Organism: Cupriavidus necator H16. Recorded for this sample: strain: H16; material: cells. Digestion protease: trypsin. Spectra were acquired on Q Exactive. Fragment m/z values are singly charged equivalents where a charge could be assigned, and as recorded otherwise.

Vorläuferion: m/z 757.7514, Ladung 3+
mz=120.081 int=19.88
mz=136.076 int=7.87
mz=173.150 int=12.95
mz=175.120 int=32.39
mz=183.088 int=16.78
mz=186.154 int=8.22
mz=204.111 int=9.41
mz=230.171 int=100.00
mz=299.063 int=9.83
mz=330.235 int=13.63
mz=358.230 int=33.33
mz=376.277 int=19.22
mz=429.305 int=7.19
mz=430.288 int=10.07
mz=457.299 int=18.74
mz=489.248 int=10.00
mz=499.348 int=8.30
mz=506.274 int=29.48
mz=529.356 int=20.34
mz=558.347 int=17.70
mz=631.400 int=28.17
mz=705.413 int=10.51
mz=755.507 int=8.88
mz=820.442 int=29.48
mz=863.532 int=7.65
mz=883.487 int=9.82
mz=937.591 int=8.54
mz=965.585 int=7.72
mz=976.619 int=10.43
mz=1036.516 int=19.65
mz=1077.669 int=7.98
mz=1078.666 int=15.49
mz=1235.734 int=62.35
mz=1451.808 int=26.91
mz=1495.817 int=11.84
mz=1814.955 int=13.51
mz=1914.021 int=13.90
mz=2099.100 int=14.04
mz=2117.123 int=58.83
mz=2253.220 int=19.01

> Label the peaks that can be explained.
230.17: intact tag, 1235.73: y9, 358.23: b1, 175.12: y1, 506.27: y4, 820.44: b5, 1451.81: y11, 120.08: Imm-F, 1036.52: b7, 457.30: b2, 558.35: b3, 1914.02: y15, 330.24: a1, 1814.96: y14, 705.41: b4, 976.62: y6, 489.25: y4-NH3, 883.49: b12^2+, 1077.67: y7, 863.53: y5, 429.31: a2

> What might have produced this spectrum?
[+229.1629]-QVTFDTDSATIK[+229.1629]PSFR
Confidence: high

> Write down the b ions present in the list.
b1, b2, b3, b4, b5, b7 and b12.

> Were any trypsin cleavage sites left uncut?
No missed sites.

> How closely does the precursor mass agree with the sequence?
With a calculated m/z of 757.7510, the error comes to +0.5 ppm.

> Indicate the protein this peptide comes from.
OmpA family protein (H16_A2944, Q0K7K1), residues 104 to 119.